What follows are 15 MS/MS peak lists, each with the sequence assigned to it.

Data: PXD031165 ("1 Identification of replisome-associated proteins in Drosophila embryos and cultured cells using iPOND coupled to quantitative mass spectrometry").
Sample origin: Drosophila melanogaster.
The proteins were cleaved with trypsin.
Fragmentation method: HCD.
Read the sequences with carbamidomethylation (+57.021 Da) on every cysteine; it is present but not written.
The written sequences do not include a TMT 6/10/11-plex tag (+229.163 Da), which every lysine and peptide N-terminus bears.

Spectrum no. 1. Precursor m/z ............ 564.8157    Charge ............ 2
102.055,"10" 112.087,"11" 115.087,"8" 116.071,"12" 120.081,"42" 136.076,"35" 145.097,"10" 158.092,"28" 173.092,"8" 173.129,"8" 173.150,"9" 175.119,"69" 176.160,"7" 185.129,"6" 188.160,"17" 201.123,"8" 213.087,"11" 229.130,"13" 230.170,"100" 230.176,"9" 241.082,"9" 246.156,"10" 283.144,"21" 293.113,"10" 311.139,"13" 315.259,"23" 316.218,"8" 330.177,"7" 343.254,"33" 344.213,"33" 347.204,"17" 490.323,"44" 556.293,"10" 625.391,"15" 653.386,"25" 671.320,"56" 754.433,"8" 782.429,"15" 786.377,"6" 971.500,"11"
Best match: LFYETAR
Probability: 0.99
Lower-ranked matches: none in contention
Monoisotopic mass: 1127.6178 Da
Error: -0.8 ppm
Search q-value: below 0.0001
Protein's organism: Drosophila melanogaster
Stretches of unproven order: none
Annotation: 230.170 cleaved tag, 175.119 y1, 490.323 b2, 120.081 Imm-F, 136.076 Imm-Y, 343.254 b1, 158.092 y1-NH3, 653.386 b3, 315.259 a1, 283.144 internal FY-CO, 347.204 y3, 625.391 a3, 782.429 b4, 311.139 internal FY, 229.130 y2-NH3, 112.087 Imm-R-NH3, 246.156 y2, 145.097 internal TA-CO, 293.113 internal YE, 102.055 Imm-E, 173.092 internal TA, 754.433 a4, 330.177 y3-NH3, 786.377 y6

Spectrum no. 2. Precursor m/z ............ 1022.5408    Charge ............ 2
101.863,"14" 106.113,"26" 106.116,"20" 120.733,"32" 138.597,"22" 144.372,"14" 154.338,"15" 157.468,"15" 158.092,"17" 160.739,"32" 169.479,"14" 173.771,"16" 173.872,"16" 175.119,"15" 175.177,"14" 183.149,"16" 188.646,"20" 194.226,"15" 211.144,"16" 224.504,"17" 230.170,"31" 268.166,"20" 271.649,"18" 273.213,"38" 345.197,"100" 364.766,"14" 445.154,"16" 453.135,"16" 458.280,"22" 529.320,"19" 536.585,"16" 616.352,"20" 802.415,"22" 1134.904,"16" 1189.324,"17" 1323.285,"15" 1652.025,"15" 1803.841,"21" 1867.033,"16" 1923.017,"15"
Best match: DLASGEIEEPLGSSVVGR
Probability: 0.90
Lower-ranked matches: none in contention
Monoisotopic mass: 2043.0687 Da
Error: -0.8 ppm
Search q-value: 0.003
Protein's organism: Drosophila melanogaster
Stretches of unproven order: G5-E6, I7-G17
Annotation: 345.197 b1, 230.170 cleaved tag, 458.280 b2, 802.415 b6, 268.166 internal PLG, 616.352 b4, 529.320 b3, 158.092 y1-NH3, 175.119 y1

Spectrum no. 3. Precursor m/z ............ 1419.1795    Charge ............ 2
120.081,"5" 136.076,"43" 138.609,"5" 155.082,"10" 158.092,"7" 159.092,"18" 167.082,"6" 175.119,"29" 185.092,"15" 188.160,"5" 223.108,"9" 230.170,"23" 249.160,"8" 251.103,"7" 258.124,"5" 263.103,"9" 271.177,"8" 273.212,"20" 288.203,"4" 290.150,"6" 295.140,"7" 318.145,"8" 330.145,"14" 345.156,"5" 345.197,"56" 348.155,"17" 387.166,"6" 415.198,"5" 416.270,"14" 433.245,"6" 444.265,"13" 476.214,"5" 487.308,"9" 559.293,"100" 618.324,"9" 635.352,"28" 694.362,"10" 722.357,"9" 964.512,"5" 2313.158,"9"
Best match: DVDYPGYSAWLDFDVTEPSYLR
Probability: 0.90
Lower-ranked matches: none in contention
Monoisotopic mass: 2836.3435 Da
Error: +0.3 ppm
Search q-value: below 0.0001
Stretches of unproven order: P5-D14, V15-E17, P18-Y20
Annotation: 559.293 b3, 345.197 b1, 136.076 Imm-Y, 175.119 y1, 635.352 y5, 230.170 cleaved tag, 159.092 Imm-W, 348.155 internal PSY, 185.092 internal PS, 330.145 internal PSY-H2O, 416.270 a2, 444.265 b2, 694.362 a4, 155.082 internal PG, 618.324 y5-NH3, 223.108 internal YS-CO, 722.357 b4, 263.103 internal DF, 271.177 y2-NH3, 318.145 internal YPG, 158.092 y1-NH3, 251.103 internal YS, 167.082 internal PS-H2O, 964.512 y8, 120.081 Imm-F, 476.214 internal PGYSA, 415.198 internal WLD, 345.156 internal SAW, 258.124 internal AW, 288.203 y2

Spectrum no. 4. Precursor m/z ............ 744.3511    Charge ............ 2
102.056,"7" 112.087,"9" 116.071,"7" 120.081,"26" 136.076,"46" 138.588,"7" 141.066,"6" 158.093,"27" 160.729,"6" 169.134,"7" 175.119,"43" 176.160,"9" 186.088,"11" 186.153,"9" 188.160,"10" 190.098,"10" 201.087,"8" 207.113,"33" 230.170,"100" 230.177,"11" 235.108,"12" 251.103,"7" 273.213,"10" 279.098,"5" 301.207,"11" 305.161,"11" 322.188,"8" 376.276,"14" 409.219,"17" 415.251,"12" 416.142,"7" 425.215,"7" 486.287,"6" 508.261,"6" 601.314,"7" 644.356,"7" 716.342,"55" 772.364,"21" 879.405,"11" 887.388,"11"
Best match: ANADDYAESFR
Probability: 0.99
Lower-ranked matches: none in contention
Monoisotopic mass: 1486.6891 Da
Error: -1.0 ppm
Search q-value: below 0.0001
Protein's organism: Drosophila melanogaster
Stretches of unproven order: A7-E8
Annotation: 230.170 cleaved tag, 716.342 b5, 136.076 Imm-Y, 175.119 y1, 207.113 internal YA-CO, 158.093 y1-NH3, 120.081 Imm-F, 772.364 y6, 409.219 y3, 235.108 internal YA, 415.251 b2, 186.088 internal NA, 879.405 b6, 301.207 b1, 305.161 y2-NH3, 887.388 y7, 273.213 a1, 112.087 Imm-R-NH3, 322.188 y2, 201.087 internal AE, 601.314 b4, 416.142 internal NADD, 102.056 Imm-E, 251.103 internal DY-CO, 486.287 b3, 279.098 internal DY

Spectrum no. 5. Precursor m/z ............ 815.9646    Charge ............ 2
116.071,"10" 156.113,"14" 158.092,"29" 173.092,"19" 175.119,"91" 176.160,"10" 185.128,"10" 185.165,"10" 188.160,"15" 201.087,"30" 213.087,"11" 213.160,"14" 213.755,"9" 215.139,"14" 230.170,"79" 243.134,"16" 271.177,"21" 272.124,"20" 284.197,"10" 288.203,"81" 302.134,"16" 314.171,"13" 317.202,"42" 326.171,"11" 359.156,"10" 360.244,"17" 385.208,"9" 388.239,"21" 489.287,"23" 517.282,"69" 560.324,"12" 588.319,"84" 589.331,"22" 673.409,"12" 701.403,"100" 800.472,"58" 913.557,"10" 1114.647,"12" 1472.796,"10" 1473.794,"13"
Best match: SAEALVLETAEIR
Probability: 0.99
Lower-ranked matches: none in contention
Monoisotopic mass: 1629.9140 Da
Error: +0.4 ppm
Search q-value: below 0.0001
Protein's organism: Drosophila melanogaster
Stretches of unproven order: T9-E11
Annotation: 701.403 b5, 175.119 y1, 588.319 b4, 288.203 y2, 230.170 cleaved tag, 517.282 b3, 800.472 b6, 317.202 b1, 201.087 internal AE, 158.092 y1-NH3, 489.287 a3, 589.331 y5, 271.177 y2-NH3, 388.239 b2, 272.124 internal AEA, 173.092 internal TA, 360.244 a2, 302.134 internal ETA, 243.134 internal LE, 215.139 internal LE-CO, 213.160 internal LV, 314.171 internal EAL, 673.409 a5, 560.324 a4, 1114.647 y10, 185.165 internal LV-CO, 185.128 internal AL, 913.557 b7, 284.197 internal ALV, 385.208 internal AEAL

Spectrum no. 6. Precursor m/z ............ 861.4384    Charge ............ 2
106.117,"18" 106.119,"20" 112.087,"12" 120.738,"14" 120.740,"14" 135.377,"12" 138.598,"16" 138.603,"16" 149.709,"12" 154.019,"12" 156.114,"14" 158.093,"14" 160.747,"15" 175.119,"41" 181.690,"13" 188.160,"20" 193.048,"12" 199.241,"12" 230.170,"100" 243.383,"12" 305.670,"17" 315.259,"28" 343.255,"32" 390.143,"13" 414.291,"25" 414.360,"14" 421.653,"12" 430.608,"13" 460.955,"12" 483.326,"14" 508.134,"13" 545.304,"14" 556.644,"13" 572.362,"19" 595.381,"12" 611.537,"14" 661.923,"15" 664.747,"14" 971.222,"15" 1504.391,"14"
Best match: LAASAGTSCEEQIR
Probability: 0.90
Lower-ranked matches: none in contention
Monoisotopic mass: 1720.8617 Da
Error: +0.3 ppm
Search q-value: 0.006
Protein's organism: Drosophila melanogaster
Stretches of unproven order: A3-S4, A5-E10, E11-I13
Annotation: 230.170 cleaved tag, 175.119 y1, 343.255 b1, 315.259 a1, 414.291 b2, 572.362 b4, 545.304 y4, 158.093 y1-NH3, 112.087 Imm-R-NH3

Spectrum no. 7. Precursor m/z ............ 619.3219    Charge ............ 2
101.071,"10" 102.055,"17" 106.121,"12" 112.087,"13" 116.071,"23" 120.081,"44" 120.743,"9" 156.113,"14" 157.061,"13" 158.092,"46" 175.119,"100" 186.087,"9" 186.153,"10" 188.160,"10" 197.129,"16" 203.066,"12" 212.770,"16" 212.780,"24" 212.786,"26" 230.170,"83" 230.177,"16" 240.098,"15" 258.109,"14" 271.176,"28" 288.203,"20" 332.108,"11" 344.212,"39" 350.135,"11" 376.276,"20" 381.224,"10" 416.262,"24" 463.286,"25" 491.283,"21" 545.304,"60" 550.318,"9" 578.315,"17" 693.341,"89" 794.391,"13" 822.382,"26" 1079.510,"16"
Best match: NFSDEQLR
Probability: 0.99
Lower-ranked matches: none in contention
Monoisotopic mass: 1236.6302 Da
Error: -0.7 ppm
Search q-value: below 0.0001
Protein's organism: Drosophila melanogaster
Stretches of unproven order: none
Annotation: 175.119 y1, 693.341 b4, 230.170 cleaved tag, 545.304 y4, 158.092 y1-NH3, 120.081 Imm-F, 344.212 b1, 271.176 y2-NH3, 822.382 b5, 463.286 a2, 416.262 y3, 491.283 b2, 288.203 y2, 102.055 Imm-E, 578.315 b3, 240.098 internal EQ-H2O, 258.109 internal EQ, 112.087 Imm-R-NH3, 794.391 a5, 203.066 internal SD, 332.108 internal SDE, 350.135 internal FSD, 101.071 Imm-Q, 550.318 a3

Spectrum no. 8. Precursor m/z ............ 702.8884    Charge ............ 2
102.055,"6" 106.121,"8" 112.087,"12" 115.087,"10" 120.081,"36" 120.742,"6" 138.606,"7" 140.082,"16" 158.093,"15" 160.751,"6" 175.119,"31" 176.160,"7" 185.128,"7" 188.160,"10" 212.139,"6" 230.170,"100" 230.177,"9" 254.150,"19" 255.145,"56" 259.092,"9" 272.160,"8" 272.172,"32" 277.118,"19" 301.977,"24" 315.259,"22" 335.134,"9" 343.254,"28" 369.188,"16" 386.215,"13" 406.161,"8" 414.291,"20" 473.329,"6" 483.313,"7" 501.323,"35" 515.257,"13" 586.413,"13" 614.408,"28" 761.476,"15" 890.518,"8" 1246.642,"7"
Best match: LASIFEENPR
Probability: 0.99
Lower-ranked matches: none in contention
Monoisotopic mass: 1403.7612 Da
Error: +0.8 ppm
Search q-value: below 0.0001
Protein's organism: Drosophila melanogaster
Stretches of unproven order: none
Annotation: 230.170 cleaved tag, 255.145 y2-NH3, 120.081 Imm-F, 501.323 b3, 272.172 y2, 175.119 y1, 343.254 b1, 614.408 b4, 315.259 a1, 414.291 b2, 254.150 internal ASI-H2O, 277.118 internal FE, 369.188 y3-NH3, 761.476 b5, 158.093 y1-NH3, 586.413 a4, 386.215 y3, 515.257 y4, 112.087 Imm-R-NH3, 259.092 internal EE, 272.160 internal ASI, 890.518 b6, 406.161 internal FEE, 483.313 b3-H2O, 473.329 a3, 102.055 Imm-E

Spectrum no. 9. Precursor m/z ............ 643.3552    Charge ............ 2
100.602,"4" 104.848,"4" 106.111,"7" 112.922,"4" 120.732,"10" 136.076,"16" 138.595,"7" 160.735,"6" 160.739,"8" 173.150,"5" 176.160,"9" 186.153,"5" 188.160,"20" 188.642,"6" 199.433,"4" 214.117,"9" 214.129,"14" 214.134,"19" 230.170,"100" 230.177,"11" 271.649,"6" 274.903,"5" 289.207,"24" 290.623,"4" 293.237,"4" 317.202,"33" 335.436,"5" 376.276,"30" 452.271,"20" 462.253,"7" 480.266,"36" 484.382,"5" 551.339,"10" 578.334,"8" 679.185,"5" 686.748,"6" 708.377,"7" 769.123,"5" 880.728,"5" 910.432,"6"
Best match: SYVESDK
Probability: 0.85
Lower-ranked matches: none in contention
Monoisotopic mass: 1284.6967 Da
Error: -0.7 ppm
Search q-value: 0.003
Protein's organism: Drosophila melanogaster
Stretches of unproven order: V3-E4, S5-D6
Annotation: 230.170 cleaved tag, 480.266 b2, 317.202 b1, 376.276 y1, 289.207 a1, 452.271 a2, 136.076 Imm-Y, 551.339 a3, 578.334 y3, 708.377 b4, 462.253 b2-H2O, 910.432 b6

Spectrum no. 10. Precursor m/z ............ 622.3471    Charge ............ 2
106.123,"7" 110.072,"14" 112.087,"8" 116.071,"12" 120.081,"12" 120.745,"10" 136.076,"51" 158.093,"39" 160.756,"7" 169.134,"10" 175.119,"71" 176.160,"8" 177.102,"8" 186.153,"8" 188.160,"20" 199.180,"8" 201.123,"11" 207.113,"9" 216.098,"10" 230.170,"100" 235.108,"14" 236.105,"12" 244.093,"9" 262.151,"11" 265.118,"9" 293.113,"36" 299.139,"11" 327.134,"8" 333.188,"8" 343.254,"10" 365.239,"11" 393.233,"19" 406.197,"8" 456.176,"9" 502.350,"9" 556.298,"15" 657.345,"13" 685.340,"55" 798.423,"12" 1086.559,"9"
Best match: YYELISAR
Probability: 0.98
Lower-ranked matches: none in contention
Monoisotopic mass: 1242.6811 Da
Error: -1.2 ppm
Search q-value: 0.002
Stretches of unproven order: S6-A7
Annotation: 230.170 cleaved tag, 175.119 y1, 685.340 b3, 136.076 Imm-Y, 158.093 y1-NH3, 293.113 internal YE, 393.233 b1, 556.298 b2, 657.345 a3, 798.423 b4, 365.239 a1, 201.123 internal IS, 265.118 internal YE-CO, 333.188 y3, 406.197 internal YEL, 112.087 Imm-R-NH3

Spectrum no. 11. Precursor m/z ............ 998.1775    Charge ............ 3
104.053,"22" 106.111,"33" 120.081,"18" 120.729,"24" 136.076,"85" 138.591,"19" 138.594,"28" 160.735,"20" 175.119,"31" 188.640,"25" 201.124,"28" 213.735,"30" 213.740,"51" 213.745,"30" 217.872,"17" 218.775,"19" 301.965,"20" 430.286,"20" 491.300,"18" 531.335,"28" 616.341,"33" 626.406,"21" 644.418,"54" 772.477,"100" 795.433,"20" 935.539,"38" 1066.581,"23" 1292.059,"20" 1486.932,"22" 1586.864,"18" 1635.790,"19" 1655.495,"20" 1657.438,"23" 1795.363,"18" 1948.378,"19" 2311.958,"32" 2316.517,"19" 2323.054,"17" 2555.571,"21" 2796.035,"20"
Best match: SLTLQYMAESFGVTVEYIDQELAR
Probability: 0.90
Lower-ranked matches: none in contention
Monoisotopic mass: 2991.5102 Da
Error: +0.1 ppm
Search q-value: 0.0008
Protein's organism: Drosophila melanogaster
Stretches of unproven order: S1-L2, A8-D19, Q20-A23
Annotation: 772.477 b5, 136.076 Imm-Y, 644.418 b4, 935.539 b6, 616.341 y5, 175.119 y1, 201.124 internal VT, 531.335 b3, 1066.581 b7, 104.053 Imm-M, 626.406 b4-H2O, 430.286 b2, 120.081 Imm-F

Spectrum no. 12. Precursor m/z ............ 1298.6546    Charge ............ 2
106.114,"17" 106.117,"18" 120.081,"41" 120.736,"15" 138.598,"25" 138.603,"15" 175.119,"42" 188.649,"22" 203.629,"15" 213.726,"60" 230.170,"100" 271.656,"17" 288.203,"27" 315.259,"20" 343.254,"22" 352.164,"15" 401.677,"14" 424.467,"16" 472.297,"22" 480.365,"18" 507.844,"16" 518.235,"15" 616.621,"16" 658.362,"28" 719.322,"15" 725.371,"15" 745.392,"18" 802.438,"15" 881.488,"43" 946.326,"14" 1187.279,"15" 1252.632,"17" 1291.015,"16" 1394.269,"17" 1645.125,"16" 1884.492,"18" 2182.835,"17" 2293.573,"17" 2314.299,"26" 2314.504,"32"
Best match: IEGESISVDADAPSDGFFLELR
Probability: 0.90
Lower-ranked matches: none in contention
Monoisotopic mass: 2595.2907 Da
Error: +1.5 ppm
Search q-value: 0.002
Protein's organism: Drosophila melanogaster
Stretches of unproven order: G3-E4, I6-D15, G16-E20
Annotation: 230.170 cleaved tag, 881.488 y7, 175.119 y1, 120.081 Imm-F, 658.362 b4, 288.203 y2, 343.254 b1, 472.297 b2, 315.259 a1, 745.392 b5, 352.164 internal GFF

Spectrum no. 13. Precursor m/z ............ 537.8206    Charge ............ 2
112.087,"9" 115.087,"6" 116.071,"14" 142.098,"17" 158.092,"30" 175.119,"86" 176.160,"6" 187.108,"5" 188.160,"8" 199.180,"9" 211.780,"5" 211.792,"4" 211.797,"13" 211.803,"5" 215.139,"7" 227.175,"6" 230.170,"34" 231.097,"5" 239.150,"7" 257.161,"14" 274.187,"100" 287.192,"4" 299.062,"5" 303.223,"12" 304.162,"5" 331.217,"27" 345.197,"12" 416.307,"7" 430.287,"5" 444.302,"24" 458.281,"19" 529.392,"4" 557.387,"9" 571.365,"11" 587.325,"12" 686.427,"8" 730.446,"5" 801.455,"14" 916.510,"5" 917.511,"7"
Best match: TLIEDVR
Probability: 0.99
Lower-ranked matches: none in contention
Monoisotopic mass: 1073.6284 Da
Error: -1.6 ppm
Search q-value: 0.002
Stretches of unproven order: none
Annotation: 274.187 y2, 175.119 y1, 230.170 cleaved tag, 158.092 y1-NH3, 331.217 b1, 444.302 b2, 257.161 y2-NH3, 801.455 b5, 303.223 a1, 199.180 internal LI-CO, 112.087 Imm-R-NH3, 557.387 b3, 686.427 b4, 416.307 a2, 227.175 internal LI, 529.392 a3

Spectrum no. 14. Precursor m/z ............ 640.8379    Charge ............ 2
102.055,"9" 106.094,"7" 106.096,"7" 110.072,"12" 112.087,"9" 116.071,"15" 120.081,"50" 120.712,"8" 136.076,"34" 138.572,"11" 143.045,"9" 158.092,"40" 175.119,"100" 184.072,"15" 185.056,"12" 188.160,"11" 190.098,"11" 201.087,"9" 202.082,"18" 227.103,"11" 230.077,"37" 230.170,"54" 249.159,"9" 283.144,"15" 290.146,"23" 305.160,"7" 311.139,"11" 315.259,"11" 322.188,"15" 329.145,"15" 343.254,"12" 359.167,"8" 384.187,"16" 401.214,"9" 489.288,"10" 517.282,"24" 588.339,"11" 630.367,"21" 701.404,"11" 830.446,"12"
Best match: TGELAEEFR
Probability: 0.99
Lower-ranked matches: none in contention
Monoisotopic mass: 1279.6611 Da
Error: +0.1 ppm
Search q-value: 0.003
Protein's organism: Drosophila melanogaster
Stretches of unproven order: T1-E3
Annotation: 175.119 y1, 230.170 cleaved tag, 120.081 Imm-F, 158.092 y1-NH3, 517.282 b3, 630.367 b4, 322.188 y2, 830.446 b6, 701.404 b5, 489.288 a3, 112.087 Imm-R-NH3, 102.055 Imm-E, 305.160 y2-NH3

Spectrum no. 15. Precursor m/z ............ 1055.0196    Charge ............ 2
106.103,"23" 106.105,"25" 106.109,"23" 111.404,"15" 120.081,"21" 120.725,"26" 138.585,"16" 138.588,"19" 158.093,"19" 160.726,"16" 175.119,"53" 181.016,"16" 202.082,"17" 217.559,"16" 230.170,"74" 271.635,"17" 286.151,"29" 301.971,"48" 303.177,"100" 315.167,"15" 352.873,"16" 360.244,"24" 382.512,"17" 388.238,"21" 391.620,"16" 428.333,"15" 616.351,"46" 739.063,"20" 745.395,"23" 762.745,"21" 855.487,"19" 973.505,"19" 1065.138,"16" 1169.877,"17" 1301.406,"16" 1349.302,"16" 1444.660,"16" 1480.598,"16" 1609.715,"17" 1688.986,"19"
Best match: GTLDELDQEISNFDQR
Probability: 0.90
Lower-ranked matches: none in contention
Monoisotopic mass: 2108.0225 Da
Error: +1.0 ppm
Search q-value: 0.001
Stretches of unproven order: G1-T2, L3-D4, L6-D7, Q8-D14
Annotation: 303.177 y2, 230.170 cleaved tag, 175.119 y1, 616.351 b4, 286.151 y2-NH3, 360.244 a2, 745.395 b5, 120.081 Imm-F, 388.238 b2, 158.093 y1-NH3, 973.505 b7, 315.167 internal ISN